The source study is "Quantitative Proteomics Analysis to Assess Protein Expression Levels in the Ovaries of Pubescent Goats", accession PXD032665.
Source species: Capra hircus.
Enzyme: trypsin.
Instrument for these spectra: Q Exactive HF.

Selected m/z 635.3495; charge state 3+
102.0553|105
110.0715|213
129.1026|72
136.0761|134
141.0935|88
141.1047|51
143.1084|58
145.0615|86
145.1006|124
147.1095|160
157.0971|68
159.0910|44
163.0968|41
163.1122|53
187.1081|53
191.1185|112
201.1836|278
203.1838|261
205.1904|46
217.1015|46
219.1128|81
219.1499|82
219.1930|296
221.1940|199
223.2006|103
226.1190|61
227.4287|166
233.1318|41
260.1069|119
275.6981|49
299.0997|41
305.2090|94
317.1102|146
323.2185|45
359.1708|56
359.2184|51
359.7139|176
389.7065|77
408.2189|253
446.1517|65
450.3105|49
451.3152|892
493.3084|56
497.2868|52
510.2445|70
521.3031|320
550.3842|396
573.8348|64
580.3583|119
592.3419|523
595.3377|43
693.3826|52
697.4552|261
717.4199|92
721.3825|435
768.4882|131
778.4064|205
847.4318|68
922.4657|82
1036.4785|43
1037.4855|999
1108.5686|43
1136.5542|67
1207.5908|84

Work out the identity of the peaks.
y1	451.3152
y2	550.3842
y2++	275.6981
y3	697.4552
y4	768.4882
b1	408.2189
b2	521.3031
b3	592.3419
b4	721.3825
b5	778.4064
b7	922.4657
b8	1037.4855
b9	1136.5542
b10	1207.5908
b6-H2O	847.4318
a2	493.3084
internal GS	145.0615
internal AF-CO	191.1185
internal AF	219.1128
internal GSGD	317.1102
immonium E	102.0553

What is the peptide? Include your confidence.
[iTRAQ8plex]-CLAEGSGDVAFVK[iTRAQ8plex]
Certainty: 0.99
Alternatives: none in contention

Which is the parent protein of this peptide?
Serotransferrin (A0A8C2P2V7), residues 218 to 230 (other genes whose proteins hold it: 2).